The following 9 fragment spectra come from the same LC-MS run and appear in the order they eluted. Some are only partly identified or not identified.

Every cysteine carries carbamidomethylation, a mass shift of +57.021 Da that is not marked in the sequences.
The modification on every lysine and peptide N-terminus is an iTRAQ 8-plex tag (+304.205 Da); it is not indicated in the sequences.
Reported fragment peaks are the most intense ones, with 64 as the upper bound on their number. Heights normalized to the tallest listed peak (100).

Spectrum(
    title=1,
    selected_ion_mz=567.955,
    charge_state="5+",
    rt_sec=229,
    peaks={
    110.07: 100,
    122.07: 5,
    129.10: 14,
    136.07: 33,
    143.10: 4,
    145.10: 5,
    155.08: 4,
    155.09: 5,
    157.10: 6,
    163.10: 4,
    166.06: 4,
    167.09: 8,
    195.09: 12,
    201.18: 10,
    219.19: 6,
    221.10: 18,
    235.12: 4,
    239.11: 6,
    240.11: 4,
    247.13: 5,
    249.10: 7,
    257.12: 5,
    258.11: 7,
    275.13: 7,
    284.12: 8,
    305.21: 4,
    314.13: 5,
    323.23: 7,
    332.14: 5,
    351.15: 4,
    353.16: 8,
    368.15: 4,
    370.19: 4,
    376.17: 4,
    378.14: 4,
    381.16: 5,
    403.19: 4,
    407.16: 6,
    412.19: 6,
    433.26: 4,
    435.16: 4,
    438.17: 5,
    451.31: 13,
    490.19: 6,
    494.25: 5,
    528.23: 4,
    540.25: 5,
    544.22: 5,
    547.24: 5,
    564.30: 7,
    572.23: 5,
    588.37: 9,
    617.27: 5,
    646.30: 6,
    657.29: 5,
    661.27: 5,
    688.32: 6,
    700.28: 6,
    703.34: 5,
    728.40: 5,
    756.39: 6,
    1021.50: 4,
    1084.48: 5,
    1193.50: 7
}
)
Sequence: unidentified
Precursor neutral mass: 2834.739 Da

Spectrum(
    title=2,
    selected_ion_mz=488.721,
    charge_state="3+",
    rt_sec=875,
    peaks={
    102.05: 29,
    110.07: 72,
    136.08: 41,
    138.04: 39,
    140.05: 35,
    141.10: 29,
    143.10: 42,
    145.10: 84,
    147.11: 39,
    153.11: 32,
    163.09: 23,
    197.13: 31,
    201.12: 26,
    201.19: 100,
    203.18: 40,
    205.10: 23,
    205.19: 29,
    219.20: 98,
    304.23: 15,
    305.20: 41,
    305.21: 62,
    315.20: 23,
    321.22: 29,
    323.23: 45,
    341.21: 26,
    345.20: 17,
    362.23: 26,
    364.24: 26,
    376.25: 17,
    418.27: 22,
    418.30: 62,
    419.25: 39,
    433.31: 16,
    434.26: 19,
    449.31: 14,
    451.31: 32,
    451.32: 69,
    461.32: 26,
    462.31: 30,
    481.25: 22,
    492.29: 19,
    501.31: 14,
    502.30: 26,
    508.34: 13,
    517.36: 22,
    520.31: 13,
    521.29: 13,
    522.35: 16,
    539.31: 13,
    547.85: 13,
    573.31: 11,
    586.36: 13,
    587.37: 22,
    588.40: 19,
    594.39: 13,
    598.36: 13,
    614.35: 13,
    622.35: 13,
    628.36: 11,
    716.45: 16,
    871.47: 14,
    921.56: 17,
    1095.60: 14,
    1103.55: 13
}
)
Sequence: unassigned
Precursor neutral mass: 1463.141 Da

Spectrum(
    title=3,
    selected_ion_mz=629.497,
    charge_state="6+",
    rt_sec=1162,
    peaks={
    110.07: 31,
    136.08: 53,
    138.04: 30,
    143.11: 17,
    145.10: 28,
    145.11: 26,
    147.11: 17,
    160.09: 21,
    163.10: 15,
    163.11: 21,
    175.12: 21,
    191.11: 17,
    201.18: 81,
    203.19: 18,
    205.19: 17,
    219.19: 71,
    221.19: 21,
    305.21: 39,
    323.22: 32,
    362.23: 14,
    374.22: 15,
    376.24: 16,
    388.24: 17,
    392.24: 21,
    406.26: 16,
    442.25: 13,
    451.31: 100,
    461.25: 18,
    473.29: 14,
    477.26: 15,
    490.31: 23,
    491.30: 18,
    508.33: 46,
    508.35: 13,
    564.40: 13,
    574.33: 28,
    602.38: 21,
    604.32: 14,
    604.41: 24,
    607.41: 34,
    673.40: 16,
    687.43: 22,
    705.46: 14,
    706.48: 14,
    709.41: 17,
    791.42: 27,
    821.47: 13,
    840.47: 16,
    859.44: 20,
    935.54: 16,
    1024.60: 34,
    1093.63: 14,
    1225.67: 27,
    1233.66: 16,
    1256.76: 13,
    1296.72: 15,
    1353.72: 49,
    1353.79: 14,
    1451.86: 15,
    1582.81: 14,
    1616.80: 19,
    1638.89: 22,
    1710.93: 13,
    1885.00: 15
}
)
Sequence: none found
Precursor neutral mass: 3770.938 Da

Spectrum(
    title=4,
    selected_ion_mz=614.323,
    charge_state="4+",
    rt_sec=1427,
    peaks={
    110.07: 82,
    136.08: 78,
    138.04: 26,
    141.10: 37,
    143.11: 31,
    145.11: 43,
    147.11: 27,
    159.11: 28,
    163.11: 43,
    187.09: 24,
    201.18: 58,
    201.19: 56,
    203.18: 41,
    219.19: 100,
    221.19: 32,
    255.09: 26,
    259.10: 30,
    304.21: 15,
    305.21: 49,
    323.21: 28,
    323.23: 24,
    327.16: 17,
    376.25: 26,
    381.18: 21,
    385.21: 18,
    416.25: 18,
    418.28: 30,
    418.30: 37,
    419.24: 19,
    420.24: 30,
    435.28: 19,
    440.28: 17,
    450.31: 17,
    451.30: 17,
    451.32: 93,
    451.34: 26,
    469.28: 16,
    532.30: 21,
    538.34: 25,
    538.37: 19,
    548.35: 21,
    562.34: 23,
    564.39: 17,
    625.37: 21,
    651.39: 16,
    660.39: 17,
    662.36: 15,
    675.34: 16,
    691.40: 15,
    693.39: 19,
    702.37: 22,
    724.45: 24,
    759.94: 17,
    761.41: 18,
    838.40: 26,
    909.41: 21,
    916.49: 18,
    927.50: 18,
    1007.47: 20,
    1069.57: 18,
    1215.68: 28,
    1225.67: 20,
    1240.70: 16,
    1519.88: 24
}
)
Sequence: unidentified
Precursor neutral mass: 2453.263 Da

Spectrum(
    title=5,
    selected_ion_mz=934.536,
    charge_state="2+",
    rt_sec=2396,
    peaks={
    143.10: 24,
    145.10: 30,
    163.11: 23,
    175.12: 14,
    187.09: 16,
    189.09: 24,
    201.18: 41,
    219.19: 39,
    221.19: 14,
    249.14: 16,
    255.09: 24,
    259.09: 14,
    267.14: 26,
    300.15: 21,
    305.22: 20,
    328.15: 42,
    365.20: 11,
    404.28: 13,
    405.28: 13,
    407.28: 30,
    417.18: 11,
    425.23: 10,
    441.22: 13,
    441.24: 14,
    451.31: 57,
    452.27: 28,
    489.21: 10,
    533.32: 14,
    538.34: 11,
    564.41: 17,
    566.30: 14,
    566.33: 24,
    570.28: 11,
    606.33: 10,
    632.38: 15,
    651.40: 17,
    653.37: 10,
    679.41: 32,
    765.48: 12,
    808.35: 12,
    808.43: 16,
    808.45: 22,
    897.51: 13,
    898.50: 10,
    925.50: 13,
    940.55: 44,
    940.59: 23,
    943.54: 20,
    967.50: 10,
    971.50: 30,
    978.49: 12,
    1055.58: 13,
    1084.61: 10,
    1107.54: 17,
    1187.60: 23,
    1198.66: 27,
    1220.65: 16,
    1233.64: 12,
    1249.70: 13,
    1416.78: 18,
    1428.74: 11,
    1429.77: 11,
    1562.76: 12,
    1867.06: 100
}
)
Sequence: FGGIEYLGFEK - 80%
Precursor neutral mass: 1867.057 Da
Annotated peaks: y1 451.31, b4 679.41, b6 971.50, b1 452.27, b3 566.33, b5 808.45, y10 1416.78, b7 1084.61

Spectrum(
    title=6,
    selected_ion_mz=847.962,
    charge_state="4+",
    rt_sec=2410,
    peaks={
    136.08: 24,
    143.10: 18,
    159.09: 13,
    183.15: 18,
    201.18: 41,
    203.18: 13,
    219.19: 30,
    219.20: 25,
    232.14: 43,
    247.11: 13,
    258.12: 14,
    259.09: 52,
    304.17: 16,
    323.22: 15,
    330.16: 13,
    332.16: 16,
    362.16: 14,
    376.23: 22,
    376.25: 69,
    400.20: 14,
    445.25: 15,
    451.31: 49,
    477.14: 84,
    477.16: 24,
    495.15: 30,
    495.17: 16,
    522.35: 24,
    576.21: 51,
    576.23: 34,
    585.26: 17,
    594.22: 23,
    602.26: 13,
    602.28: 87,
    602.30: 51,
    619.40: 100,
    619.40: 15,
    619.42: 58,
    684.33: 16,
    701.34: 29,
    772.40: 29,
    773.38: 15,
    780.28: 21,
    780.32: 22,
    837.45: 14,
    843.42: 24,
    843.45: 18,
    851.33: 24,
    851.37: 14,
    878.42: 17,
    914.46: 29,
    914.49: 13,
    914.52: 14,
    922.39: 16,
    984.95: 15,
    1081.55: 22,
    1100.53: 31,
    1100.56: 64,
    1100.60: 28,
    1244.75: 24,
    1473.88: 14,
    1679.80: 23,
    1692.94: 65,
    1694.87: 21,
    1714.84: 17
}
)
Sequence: APYTTDGATQGPILFSSLATSTDAVPAK - 60%
Precursor neutral mass: 3387.819 Da
Annotated peaks: b1 376.25, y1 451.31, y2 522.35, imm Y 136.08, b8 1081.55, parent-H2O++++ 843.45, y3 619.40

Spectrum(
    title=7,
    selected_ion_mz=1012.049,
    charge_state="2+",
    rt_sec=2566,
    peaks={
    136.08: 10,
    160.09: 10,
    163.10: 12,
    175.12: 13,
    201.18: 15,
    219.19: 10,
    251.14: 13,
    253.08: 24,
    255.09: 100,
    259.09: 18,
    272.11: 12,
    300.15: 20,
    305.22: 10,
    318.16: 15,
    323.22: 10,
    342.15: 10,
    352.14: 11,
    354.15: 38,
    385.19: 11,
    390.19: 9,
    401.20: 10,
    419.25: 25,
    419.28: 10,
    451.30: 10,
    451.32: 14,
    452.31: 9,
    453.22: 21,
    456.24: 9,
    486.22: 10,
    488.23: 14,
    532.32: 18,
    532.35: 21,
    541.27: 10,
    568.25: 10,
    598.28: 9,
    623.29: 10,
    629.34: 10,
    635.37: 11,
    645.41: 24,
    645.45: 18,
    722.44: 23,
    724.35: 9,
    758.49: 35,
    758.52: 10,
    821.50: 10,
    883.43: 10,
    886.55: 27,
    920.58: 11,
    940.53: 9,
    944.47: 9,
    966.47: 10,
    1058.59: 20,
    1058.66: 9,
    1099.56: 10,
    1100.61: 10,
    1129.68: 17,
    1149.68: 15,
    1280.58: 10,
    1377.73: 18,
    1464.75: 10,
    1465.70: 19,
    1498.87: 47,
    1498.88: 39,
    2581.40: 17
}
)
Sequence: unidentified
Precursor neutral mass: 2022.083 Da

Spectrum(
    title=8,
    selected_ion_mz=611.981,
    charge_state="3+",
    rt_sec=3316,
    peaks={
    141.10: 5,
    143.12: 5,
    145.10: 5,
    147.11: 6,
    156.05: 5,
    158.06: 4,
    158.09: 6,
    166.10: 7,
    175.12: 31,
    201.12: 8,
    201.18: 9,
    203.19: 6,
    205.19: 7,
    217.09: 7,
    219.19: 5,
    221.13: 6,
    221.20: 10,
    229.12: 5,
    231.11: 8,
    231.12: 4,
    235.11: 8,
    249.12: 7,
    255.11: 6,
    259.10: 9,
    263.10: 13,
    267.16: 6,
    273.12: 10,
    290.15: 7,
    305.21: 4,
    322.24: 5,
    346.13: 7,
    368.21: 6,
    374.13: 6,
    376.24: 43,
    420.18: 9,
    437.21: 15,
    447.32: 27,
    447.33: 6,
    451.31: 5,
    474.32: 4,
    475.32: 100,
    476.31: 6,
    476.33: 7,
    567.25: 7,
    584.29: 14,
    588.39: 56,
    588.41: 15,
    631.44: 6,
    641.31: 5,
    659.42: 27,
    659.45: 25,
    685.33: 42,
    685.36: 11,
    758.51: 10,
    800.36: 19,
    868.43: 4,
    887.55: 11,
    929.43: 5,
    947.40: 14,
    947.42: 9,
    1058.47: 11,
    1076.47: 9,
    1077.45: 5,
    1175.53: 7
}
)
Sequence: not identified
Precursor neutral mass: 1832.921 Da

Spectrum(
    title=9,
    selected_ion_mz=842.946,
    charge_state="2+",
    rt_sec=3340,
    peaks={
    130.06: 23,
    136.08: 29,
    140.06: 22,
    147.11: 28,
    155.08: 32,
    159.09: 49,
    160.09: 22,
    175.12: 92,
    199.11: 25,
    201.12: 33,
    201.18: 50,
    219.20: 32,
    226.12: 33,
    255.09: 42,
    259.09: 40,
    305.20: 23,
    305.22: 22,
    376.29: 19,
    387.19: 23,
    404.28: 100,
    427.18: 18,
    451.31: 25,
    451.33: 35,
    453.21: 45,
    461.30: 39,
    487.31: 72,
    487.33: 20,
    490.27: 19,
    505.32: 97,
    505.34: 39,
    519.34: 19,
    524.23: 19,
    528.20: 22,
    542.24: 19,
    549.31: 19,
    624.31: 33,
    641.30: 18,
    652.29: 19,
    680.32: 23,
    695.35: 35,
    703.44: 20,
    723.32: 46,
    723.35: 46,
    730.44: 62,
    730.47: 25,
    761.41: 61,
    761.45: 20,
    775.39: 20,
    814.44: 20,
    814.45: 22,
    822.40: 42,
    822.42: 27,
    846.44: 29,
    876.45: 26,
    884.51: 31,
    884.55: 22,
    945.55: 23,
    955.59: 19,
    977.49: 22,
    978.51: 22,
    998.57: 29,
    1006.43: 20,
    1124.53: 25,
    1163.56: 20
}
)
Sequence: not identified
Precursor neutral mass: 1683.877 Da

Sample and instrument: The sample was sourced from Arachis hypogaea. Experimental condition: run type: fraction series; material: shell; extract: high-pH reversed-phase peptide fraction; itraq channels: mixed treatment conditions. The enzyme used for digestion was trypsin. Spectra from TripleTOF 5600.